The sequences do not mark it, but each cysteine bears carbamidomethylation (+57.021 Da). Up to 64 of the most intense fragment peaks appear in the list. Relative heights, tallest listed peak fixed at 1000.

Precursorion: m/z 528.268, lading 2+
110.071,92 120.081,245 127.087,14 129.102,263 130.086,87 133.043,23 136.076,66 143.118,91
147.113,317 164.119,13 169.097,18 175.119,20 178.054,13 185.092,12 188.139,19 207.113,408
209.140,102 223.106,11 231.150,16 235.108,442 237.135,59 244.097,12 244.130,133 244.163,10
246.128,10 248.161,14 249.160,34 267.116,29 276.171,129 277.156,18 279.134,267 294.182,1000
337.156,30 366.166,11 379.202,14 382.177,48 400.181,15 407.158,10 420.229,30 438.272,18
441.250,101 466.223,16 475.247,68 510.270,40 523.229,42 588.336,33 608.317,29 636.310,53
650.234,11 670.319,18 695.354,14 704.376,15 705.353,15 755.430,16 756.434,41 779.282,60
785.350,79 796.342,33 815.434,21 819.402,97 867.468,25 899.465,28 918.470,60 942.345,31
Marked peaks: 110.071 is immonium H | 129.102 is y(1)-H2O+ | 130.086 is y(1)-NH3+ | 133.043 is immonium C(cam) | 147.113 is y(1)+ | 209.140 is a(2)+ | 237.135 is b(2)+ | 420.229 is y(3)+ | 523.229 is b(5)+ | 608.317 is a(6)+ | 636.310 is b(6)+ | 704.376 is y(6)+ | 796.342 is b(7)+ | 819.402 is y(7)+ | 918.470 is y(8)+
What it could be: {"HVDGNLCIK": 0.99}
PTMs: only the fixed ones | Molecular formula: C44H74N14O14S | Monoisotopic mass: 1054.5230 Da | Intensity explained: 25% | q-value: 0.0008 | Protein: Signal recognition particle 9 kDa protein (Srp9, P49962) | Location: 33-41 | Species: Mus musculus | Neutral mass: 1054.521 Da | Order not shown by the fragments: G4-N5

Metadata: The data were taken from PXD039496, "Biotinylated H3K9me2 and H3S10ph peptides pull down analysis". Sample from Mus musculus. Sample conditions: strain: EGFP-SSC cell line; material: spermatogonial stem cell lysate; time: 48 h differentiation co-culture; extract: biotin-streptavidin peptide pull-down, on-bead digest. Digestion of the proteins employed trypsin. The mass spectrometer used for acquisition was Orbitrap Fusion Lumos. Peaks come from MaxQuant's processed lists, in which most multiply charged fragments are given as 1+.